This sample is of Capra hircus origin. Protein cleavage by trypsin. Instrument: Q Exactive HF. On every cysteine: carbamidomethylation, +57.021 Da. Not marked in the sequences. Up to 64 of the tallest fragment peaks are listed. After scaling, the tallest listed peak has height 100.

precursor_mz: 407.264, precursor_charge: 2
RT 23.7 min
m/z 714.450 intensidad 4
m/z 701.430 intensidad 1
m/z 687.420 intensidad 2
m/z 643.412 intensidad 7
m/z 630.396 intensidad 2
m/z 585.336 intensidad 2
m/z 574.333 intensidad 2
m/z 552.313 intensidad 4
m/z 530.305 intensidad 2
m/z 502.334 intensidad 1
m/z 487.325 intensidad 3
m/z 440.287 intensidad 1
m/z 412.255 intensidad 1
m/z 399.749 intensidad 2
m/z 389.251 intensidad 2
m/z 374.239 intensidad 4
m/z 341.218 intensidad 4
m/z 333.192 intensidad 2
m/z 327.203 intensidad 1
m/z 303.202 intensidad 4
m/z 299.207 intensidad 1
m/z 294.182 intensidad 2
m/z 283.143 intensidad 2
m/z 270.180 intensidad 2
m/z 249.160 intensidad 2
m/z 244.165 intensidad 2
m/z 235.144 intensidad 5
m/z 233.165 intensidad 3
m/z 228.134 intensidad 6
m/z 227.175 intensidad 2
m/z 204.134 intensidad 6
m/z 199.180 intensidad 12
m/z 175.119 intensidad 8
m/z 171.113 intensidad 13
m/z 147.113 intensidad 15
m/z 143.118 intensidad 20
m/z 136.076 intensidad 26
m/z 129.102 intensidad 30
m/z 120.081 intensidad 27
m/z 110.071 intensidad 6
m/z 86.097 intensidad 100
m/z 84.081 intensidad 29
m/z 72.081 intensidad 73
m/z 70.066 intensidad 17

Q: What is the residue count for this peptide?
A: It has 9 residues.

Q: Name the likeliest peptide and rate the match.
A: VAGVLAVGK
Probability: 0.99

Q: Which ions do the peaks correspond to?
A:
mz,ion
147.113,y1
204.134,y2
303.202,y3
374.239,y4
487.325,y5
244.165,y5^2
643.412,y7
714.450,y8
171.113,b2
228.134,b3
327.203,b4
440.287,b5
129.102,y1-H2O
143.118,a2
299.207,a4
270.180,int. GVL
341.218,int. AGVL
72.081,imm(V)
84.081,imm(K-NH3)
86.097,imm(L/I)

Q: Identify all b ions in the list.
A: b2, b3, b4 and b5.